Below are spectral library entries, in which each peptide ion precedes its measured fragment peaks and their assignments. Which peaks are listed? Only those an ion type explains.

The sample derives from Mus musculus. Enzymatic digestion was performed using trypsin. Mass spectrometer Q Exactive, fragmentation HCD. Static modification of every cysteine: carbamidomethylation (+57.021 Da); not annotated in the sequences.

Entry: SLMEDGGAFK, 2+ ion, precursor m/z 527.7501
#1 84.05 <493> immonium E-H2O
#2 84.08 <2703> immonium K-NH3
#3 86.10 <8130> immonium L/I
#4 101.07 <468> internal GA-CO
#5 102.06 <771> immonium E
#6 104.05 <2737> immonium M
#7 120.08 <4993> immonium F
#8 129.07 <381> internal GA
#9 129.10 <3567> y1-H2O
#10 130.09 <1151> y1-NH3
#11 147.11 <2427> y1
#12 173.13 <10000> a2
#13 201.12 <3137> b2
#14 294.18 <1095> y2
#15 365.22 <378> y3
#16 479.26 <971> y5
#17 594.29 <983> y6
#18 705.32 <359> y7-H2O
#19 723.34 <1702> y7
#20 854.37 <2839> y8
Confidence: 99%

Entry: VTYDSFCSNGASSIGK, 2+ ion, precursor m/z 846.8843
#1 120.08 <1014> immonium F
#2 129.10 <987> y1-H2O
#3 136.08 <8232> immonium Y
#4 173.13 <1495> a2
#5 201.12 <1919> b2
#6 204.13 <3743> y2
#7 279.10 <1628> internal YD
#8 491.28 <1918> y5
#9 619.34 <3191> y7
#10 820.42 <7329> y9
#11 980.45 <10000> y10
#12 1127.53 <2952> y11
#13 1214.55 <6646> y12
#14 1329.58 <2932> y13
Confidence: 99%